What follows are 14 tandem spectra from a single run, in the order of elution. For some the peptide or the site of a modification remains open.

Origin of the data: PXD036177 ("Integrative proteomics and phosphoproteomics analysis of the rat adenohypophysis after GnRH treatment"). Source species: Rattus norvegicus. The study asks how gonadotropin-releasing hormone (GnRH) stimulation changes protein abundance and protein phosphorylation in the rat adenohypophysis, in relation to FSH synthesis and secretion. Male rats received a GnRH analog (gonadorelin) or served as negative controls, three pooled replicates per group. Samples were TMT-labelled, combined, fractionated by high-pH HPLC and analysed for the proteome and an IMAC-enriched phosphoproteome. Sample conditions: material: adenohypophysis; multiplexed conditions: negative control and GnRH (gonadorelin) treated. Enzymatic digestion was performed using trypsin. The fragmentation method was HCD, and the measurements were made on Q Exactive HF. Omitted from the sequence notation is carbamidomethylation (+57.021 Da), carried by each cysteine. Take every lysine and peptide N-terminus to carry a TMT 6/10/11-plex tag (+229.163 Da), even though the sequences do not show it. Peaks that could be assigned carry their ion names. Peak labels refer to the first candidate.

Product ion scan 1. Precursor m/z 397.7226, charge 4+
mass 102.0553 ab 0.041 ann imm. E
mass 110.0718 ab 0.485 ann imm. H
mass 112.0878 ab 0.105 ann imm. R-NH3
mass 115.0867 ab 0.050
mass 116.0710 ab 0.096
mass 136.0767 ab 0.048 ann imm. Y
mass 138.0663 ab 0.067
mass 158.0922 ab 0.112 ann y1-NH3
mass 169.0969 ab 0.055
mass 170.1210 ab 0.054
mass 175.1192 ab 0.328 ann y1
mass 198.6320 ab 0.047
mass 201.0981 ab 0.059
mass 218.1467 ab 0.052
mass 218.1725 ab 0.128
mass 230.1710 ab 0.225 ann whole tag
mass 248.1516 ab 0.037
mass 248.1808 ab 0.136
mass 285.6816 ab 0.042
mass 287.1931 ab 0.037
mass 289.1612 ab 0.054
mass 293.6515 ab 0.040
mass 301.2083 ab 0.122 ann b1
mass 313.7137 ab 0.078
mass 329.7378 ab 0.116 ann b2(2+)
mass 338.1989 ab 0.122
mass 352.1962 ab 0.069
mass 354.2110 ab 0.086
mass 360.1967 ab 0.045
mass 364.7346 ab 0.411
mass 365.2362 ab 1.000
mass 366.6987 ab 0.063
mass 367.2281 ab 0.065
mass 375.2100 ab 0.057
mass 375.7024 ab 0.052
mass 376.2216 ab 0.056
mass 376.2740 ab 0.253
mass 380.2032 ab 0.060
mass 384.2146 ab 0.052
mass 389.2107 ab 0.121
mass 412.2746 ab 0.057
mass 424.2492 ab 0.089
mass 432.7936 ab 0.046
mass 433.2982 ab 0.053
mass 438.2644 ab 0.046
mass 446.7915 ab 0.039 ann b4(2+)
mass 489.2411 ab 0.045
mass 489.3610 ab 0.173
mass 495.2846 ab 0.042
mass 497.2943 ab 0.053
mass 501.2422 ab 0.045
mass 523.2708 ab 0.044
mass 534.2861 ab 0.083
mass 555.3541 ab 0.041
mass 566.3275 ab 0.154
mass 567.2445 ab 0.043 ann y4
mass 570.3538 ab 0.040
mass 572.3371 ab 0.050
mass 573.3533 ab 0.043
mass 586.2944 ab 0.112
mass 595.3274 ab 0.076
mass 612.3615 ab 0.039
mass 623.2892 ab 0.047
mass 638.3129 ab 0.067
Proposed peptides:
1) AKPHENYDR 0.60

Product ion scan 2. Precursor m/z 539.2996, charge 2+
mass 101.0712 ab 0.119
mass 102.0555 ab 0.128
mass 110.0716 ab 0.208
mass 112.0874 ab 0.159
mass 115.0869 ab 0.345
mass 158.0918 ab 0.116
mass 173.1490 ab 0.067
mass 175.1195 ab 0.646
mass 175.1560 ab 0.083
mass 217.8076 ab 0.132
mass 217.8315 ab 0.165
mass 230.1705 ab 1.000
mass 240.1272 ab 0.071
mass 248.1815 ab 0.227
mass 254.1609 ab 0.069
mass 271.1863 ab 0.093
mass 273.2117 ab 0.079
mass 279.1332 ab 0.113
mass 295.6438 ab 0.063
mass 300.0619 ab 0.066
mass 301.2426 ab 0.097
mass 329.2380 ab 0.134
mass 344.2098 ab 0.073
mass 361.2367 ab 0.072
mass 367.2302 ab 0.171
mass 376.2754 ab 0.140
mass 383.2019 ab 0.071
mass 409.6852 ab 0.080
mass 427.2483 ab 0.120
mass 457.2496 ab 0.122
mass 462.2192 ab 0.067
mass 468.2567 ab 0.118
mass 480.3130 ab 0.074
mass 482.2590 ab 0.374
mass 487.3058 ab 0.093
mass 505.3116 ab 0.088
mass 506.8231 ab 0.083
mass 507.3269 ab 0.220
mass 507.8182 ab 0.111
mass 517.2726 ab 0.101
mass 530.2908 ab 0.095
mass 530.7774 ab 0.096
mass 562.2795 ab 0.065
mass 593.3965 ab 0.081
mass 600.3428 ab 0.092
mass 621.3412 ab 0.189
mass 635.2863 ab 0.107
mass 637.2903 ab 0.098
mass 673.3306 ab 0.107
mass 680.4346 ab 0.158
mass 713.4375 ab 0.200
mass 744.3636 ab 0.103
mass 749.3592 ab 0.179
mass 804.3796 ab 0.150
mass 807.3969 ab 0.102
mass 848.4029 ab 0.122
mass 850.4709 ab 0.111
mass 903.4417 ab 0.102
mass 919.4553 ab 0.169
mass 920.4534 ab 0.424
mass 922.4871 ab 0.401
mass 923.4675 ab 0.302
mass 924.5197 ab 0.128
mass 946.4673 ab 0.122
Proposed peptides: not identified

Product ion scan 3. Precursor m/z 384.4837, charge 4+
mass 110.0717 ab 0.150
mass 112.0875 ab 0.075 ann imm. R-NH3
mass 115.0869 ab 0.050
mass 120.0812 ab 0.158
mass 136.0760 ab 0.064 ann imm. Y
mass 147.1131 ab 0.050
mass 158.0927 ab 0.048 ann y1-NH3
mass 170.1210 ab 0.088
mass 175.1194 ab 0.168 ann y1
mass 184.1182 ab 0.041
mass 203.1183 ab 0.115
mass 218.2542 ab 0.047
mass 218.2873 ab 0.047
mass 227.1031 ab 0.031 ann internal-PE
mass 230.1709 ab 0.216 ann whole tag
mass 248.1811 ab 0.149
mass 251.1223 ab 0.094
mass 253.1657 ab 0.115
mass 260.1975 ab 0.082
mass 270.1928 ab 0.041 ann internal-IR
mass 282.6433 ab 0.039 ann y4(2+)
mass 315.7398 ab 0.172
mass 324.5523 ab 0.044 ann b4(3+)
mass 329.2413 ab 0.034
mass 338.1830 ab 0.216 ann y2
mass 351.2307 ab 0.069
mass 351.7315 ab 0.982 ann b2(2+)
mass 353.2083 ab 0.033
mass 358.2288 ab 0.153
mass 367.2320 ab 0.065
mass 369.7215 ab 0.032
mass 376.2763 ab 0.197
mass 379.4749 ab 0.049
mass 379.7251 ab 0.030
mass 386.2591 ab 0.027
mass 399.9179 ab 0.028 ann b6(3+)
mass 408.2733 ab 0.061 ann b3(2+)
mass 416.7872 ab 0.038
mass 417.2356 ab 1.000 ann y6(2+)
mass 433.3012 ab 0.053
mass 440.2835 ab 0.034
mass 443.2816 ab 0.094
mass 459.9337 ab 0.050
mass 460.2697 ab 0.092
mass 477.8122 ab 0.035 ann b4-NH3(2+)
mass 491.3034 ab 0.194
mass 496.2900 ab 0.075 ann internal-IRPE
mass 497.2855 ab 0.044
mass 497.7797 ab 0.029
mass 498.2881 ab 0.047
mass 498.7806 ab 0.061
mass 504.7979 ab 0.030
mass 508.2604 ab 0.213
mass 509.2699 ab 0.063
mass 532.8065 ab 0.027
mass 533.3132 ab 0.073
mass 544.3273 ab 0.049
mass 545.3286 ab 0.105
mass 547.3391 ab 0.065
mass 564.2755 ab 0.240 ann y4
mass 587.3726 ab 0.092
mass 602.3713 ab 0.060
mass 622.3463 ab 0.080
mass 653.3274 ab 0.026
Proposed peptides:
1) KDIRPEYR 0.60

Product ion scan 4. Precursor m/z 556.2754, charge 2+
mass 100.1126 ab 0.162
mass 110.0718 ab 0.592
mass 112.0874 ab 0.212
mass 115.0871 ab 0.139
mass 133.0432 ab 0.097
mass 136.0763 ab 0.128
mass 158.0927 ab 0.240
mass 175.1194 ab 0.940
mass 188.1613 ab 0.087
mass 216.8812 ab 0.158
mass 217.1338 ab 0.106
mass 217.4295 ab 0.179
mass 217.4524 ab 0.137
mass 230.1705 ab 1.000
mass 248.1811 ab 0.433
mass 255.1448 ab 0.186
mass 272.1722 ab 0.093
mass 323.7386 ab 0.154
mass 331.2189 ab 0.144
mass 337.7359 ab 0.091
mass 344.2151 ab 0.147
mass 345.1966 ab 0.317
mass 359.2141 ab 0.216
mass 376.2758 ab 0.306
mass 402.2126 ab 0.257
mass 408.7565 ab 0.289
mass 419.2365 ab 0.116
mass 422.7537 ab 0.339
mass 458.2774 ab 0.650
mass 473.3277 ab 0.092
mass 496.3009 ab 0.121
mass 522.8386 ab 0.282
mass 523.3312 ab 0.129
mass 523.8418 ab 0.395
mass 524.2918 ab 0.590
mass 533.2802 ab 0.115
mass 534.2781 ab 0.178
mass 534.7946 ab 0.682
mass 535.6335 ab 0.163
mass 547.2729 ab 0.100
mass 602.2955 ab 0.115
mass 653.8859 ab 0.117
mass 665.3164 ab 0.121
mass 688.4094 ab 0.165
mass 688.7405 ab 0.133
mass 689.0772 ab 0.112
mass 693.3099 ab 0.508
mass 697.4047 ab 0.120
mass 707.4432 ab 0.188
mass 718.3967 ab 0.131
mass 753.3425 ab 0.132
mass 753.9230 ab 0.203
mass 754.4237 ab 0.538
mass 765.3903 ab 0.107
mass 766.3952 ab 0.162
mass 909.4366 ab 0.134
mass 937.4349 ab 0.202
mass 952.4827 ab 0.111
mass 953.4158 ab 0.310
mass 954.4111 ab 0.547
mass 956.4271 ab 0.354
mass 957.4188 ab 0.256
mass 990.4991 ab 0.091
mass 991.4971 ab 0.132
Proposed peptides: unknown

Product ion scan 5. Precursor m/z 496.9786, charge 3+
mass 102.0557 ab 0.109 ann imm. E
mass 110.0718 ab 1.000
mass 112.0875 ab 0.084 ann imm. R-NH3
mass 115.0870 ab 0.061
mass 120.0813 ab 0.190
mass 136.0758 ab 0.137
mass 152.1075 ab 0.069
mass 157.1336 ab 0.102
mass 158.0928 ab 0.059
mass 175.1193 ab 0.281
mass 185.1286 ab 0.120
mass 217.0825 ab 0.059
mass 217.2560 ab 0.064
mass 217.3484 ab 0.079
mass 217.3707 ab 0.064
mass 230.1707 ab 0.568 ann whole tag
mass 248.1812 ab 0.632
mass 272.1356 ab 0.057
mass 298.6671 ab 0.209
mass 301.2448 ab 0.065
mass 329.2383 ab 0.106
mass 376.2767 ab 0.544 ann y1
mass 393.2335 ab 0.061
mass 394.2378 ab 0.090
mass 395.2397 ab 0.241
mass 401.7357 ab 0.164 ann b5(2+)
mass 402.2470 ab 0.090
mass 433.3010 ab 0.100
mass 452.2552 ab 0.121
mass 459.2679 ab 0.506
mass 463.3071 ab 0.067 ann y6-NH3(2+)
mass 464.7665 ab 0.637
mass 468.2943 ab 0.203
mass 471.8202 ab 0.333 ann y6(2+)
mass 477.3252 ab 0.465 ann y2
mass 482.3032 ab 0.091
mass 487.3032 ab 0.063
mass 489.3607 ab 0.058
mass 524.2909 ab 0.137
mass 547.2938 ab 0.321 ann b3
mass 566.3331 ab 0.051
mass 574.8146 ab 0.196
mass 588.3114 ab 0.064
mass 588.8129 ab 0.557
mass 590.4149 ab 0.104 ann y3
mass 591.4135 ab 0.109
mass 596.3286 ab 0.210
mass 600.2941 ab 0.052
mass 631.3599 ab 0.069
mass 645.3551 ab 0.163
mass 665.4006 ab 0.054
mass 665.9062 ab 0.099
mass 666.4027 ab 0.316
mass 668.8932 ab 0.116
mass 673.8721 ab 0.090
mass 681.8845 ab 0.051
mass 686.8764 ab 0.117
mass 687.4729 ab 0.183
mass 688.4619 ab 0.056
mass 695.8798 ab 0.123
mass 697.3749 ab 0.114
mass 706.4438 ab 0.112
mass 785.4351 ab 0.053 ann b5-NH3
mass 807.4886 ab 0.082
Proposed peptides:
1) STEVRPLTK 0.75

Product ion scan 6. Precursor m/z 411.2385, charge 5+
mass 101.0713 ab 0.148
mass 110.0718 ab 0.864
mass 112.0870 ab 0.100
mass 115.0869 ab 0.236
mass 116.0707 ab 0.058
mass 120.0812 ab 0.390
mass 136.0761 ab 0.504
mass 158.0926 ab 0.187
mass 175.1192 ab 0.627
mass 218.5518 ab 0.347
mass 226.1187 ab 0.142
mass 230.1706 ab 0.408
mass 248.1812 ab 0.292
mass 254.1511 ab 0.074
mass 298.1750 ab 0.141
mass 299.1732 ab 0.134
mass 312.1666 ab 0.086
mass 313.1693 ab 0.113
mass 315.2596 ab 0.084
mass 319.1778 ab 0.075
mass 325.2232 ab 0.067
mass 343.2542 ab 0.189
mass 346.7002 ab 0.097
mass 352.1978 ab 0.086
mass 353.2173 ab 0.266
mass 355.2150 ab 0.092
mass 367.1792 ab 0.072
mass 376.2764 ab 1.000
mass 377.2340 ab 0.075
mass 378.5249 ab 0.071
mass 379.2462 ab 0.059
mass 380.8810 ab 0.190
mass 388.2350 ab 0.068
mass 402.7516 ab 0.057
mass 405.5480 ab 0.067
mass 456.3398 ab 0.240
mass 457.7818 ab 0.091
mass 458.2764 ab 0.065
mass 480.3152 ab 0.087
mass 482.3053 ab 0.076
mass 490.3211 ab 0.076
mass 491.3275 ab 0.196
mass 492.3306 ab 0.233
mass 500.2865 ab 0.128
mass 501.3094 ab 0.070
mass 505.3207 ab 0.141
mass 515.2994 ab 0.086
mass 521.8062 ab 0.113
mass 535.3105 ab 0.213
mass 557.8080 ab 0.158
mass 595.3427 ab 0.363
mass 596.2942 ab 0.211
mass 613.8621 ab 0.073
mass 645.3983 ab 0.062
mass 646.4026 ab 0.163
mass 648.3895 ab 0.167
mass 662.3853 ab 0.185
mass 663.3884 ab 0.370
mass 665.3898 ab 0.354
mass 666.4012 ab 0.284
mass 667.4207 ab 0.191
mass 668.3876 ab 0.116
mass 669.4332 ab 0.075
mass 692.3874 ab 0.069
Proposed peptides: not identified

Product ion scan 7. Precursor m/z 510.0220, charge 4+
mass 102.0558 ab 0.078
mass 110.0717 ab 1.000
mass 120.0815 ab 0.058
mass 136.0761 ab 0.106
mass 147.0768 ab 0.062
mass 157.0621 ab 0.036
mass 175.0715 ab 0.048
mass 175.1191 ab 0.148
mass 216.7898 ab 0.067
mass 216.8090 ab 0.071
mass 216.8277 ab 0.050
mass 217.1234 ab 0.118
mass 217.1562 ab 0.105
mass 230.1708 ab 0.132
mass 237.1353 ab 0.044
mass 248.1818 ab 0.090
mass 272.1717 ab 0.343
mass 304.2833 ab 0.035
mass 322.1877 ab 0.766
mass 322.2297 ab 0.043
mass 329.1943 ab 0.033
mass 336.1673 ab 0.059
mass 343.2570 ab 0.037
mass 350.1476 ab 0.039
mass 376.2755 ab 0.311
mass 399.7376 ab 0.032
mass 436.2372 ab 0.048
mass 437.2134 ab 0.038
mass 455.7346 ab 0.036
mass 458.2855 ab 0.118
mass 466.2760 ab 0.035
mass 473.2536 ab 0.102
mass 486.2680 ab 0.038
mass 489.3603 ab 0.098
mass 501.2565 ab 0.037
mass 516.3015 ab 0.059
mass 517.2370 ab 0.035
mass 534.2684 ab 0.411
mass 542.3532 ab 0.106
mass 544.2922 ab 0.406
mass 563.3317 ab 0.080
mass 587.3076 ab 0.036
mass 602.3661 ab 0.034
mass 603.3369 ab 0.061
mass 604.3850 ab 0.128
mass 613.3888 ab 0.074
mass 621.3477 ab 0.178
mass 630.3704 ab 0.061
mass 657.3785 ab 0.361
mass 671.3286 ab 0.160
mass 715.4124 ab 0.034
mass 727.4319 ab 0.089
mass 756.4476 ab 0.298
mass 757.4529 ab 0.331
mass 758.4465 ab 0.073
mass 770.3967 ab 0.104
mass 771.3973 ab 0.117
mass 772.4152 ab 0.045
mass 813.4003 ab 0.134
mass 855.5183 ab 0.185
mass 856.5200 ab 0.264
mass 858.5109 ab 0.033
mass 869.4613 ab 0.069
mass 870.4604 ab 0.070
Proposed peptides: no peptide assigned

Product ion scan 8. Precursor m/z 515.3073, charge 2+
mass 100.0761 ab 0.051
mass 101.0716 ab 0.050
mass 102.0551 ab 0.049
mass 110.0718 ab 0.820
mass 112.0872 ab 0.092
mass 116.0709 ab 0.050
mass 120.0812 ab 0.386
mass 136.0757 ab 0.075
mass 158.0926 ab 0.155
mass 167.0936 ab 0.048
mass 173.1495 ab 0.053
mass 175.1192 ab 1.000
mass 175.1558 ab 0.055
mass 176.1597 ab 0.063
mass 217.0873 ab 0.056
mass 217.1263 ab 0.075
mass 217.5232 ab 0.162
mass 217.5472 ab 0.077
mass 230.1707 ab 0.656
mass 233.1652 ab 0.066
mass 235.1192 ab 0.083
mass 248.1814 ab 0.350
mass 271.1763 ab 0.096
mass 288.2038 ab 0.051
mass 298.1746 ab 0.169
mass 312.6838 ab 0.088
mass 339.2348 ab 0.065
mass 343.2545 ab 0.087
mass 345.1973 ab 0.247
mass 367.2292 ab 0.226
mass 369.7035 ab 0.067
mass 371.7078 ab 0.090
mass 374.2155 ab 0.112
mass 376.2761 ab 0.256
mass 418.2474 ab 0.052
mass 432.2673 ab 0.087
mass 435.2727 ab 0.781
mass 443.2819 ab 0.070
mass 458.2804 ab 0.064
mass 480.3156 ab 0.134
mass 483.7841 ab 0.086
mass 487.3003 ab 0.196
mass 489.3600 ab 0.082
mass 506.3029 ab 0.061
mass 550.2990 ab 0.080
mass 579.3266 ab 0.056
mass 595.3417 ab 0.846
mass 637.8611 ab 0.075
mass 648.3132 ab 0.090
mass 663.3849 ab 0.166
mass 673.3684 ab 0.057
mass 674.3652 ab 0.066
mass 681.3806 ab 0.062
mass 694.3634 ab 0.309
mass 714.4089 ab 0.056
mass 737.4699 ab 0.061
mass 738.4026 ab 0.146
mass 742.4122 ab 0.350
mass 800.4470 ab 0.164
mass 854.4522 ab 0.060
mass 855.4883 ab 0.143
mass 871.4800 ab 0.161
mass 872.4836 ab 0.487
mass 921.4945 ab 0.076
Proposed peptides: unassigned

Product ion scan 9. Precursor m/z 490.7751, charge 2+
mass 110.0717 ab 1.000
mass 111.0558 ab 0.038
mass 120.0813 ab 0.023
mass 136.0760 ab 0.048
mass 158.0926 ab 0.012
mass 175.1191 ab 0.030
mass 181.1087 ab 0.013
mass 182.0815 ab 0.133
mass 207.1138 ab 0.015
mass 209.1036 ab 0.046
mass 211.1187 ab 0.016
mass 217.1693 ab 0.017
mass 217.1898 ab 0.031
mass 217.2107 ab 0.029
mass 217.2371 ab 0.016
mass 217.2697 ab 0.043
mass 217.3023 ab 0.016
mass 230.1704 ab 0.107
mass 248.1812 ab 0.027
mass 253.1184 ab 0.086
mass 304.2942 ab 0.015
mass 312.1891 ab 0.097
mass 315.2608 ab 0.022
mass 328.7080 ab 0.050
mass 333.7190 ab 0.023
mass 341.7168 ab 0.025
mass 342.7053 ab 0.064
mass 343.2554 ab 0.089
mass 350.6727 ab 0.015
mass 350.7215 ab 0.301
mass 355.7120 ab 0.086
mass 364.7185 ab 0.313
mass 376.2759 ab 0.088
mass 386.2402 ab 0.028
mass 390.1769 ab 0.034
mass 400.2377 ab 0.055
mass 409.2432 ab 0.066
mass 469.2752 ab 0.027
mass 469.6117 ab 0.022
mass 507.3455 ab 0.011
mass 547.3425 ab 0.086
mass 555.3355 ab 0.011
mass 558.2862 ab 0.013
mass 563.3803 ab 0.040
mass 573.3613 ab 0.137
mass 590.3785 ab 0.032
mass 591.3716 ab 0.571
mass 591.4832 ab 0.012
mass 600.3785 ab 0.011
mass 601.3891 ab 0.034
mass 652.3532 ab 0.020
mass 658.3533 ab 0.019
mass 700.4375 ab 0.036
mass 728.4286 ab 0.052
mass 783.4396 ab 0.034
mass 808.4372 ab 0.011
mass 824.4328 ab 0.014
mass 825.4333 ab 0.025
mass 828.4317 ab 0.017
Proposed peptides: no confident match

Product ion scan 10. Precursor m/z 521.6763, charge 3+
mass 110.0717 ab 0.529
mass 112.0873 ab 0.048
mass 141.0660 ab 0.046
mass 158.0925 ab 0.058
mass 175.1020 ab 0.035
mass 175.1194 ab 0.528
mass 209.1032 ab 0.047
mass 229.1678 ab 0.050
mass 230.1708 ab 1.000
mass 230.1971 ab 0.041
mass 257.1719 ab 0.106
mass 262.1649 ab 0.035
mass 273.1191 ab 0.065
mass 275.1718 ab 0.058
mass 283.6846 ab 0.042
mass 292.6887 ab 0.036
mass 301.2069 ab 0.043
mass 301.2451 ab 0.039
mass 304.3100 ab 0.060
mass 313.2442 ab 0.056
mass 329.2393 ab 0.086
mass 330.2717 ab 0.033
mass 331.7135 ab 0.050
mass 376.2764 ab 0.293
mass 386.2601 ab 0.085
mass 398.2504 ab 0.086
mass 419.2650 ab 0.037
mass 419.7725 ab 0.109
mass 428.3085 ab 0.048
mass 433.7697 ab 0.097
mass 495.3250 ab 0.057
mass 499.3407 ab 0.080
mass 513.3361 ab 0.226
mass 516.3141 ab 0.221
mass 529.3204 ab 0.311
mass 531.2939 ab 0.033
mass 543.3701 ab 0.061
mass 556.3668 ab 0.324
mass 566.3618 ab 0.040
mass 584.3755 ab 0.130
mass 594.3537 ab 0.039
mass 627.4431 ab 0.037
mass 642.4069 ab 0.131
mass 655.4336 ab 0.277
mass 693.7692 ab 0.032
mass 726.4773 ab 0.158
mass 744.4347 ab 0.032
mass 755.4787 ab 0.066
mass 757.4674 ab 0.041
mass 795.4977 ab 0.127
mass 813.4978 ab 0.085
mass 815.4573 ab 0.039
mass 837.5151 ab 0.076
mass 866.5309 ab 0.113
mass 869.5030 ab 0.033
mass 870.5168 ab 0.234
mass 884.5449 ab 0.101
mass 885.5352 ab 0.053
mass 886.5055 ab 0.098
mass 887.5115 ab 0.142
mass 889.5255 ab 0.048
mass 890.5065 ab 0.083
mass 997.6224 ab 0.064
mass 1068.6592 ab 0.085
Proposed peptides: not identified

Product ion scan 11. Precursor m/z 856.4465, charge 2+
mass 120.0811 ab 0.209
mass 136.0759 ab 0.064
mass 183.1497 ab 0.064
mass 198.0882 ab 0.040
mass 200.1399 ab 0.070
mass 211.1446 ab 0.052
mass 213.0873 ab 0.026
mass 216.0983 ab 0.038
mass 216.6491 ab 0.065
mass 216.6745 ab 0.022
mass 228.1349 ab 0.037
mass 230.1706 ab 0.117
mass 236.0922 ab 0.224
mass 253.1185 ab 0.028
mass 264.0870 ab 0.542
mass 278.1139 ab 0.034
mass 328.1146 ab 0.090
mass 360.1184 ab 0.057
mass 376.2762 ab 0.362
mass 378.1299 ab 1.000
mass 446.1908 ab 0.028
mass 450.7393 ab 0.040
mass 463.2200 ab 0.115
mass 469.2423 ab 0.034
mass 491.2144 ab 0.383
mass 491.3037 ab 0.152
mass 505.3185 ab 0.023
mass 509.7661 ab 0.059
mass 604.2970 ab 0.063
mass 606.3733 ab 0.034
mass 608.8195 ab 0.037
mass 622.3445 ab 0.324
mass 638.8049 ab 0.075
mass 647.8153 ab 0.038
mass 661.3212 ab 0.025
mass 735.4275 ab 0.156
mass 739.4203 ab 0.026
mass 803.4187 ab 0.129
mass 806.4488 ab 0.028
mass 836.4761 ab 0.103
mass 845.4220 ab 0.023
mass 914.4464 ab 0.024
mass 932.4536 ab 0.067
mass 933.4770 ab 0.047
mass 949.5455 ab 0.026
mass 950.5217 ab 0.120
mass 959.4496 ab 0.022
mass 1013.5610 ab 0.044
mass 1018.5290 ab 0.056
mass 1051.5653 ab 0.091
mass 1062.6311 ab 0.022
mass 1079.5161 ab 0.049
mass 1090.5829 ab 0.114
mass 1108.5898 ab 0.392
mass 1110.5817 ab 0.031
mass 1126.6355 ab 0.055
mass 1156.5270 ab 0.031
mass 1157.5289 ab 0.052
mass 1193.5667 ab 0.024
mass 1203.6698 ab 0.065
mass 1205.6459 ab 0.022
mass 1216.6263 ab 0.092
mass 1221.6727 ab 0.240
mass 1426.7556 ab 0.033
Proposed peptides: not identified

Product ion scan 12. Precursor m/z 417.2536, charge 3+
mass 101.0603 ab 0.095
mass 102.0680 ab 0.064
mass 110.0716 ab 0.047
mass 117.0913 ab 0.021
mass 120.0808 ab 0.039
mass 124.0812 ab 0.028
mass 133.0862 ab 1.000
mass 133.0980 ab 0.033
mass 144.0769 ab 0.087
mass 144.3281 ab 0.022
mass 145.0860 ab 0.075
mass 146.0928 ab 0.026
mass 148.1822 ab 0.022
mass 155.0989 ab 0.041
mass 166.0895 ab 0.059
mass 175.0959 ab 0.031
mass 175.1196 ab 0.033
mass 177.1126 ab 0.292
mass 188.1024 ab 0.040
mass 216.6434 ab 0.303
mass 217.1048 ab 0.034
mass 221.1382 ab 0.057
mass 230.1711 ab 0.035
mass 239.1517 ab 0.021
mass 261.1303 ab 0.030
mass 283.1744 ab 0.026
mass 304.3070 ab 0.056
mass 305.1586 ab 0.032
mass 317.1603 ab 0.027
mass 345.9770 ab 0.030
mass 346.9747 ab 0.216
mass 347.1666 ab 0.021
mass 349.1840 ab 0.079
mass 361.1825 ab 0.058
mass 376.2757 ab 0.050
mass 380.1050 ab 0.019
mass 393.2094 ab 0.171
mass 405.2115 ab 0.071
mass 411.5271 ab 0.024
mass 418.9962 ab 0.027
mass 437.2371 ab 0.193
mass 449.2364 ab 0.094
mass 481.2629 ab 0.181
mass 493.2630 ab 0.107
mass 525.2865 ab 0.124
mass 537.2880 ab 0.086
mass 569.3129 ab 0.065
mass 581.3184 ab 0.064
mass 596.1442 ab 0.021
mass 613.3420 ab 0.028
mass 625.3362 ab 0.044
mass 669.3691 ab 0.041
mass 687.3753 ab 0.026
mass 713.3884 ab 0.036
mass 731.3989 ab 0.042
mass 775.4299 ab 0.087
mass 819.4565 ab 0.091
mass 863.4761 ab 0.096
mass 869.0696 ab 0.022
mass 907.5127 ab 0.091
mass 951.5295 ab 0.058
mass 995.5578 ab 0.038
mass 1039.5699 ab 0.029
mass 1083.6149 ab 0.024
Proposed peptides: no confident match

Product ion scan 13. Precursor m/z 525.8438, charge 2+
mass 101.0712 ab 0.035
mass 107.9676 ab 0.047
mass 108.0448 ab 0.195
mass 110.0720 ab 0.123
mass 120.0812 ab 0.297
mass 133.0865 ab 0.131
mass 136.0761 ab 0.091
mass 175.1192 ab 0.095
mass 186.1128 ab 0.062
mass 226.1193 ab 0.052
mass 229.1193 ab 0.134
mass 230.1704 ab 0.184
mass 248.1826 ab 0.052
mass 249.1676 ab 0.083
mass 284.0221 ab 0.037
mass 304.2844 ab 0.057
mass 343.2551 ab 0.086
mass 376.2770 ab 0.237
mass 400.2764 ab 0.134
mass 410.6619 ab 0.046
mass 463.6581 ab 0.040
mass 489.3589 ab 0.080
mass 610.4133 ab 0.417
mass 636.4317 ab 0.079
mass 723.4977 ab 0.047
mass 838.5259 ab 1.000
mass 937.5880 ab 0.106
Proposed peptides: no confident match

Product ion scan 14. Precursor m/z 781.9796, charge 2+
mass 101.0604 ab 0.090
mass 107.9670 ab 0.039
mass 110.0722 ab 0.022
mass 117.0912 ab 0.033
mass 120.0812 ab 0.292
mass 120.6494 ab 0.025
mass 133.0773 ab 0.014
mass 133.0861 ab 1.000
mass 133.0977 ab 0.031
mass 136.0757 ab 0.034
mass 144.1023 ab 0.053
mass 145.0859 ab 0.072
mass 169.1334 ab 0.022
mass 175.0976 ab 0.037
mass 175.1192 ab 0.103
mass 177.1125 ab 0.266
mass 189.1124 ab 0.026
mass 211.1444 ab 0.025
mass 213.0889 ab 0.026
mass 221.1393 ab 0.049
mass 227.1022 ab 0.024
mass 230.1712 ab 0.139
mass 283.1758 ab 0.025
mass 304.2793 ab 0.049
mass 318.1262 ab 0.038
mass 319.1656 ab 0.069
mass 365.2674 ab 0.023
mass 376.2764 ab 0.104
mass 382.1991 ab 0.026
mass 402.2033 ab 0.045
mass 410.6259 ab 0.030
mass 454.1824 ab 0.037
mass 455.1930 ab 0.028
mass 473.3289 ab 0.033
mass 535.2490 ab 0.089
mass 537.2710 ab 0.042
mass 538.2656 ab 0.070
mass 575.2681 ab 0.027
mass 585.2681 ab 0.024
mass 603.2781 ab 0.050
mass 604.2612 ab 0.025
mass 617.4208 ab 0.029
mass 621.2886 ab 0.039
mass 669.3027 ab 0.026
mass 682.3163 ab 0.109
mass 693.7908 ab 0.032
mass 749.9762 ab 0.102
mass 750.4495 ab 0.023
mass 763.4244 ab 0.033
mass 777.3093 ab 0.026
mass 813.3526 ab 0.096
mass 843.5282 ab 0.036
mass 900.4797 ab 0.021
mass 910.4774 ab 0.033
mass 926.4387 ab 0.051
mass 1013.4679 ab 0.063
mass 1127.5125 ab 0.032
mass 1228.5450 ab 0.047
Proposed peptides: none found